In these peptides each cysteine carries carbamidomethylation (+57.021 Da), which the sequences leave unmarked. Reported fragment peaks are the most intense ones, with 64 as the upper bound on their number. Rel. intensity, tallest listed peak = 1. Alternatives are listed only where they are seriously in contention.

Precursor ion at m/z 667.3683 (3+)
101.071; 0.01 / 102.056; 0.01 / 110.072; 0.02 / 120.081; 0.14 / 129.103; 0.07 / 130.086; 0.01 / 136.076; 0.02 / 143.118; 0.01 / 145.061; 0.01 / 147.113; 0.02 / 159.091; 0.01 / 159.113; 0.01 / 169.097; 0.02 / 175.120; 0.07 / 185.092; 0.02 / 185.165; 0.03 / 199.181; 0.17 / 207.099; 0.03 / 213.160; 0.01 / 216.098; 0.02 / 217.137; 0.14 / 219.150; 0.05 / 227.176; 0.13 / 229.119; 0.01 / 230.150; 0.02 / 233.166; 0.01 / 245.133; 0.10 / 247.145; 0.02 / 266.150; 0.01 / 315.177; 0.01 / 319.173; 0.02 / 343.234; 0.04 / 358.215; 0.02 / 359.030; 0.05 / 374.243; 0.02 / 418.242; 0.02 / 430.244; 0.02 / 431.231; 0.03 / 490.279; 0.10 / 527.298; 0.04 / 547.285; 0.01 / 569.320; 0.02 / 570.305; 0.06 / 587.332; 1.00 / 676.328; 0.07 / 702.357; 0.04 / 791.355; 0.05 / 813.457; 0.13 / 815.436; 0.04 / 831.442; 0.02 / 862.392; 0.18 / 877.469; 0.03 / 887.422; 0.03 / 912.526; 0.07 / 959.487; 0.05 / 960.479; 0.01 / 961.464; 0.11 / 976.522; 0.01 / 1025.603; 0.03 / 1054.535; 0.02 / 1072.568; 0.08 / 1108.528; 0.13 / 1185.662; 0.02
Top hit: TKIEQSGASGLLIDPPAFR (secure, 99%)
Modified residues: none
Monoisotopic mass: 1999.0738 Da
Explained intensity: 47%
Bond coverage: 10 of 18
Neutral mass: 1999.083 Da
Order not shown by the fragments: T1-K2, E4-A8, S9-G10, P16-F18
Peak labels: 587.332 = y5; 120.081 = imm F; 490.279 = y4; 1072.568 = b11; 175.120 = y1; 570.305 = y5-NH3; 959.487 = b10; 702.357 = y6; 815.436 = b8; 343.234 = b3; 877.469 = y17-NH3++; 169.097 = internal PA; 831.442 = b17-NH3++; 230.150 = b2; 216.098 = internal QS; 1185.662 = b12; 229.119 = internal ID; 145.061 = internal SG; 102.056 = imm E; 266.150 = internal PPA; 101.071 = imm Q
Probable second peptide in the scan: LLFVADEEVGSR, 2+, precursor 667.85. Ions: 227.176 = b2; 319.173 = y3; 374.243 = b3; 418.242 = y4; 547.285 = y5; 676.328 = y6; 791.355 = y7; 862.392 = y8; 961.464 = y9; 1108.528 = y10

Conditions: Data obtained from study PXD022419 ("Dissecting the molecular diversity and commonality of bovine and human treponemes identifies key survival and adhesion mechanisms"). The sample: material: cell pellet. Proteins were subjected to digestion with trypsin. Spectrometer: Q Exactive.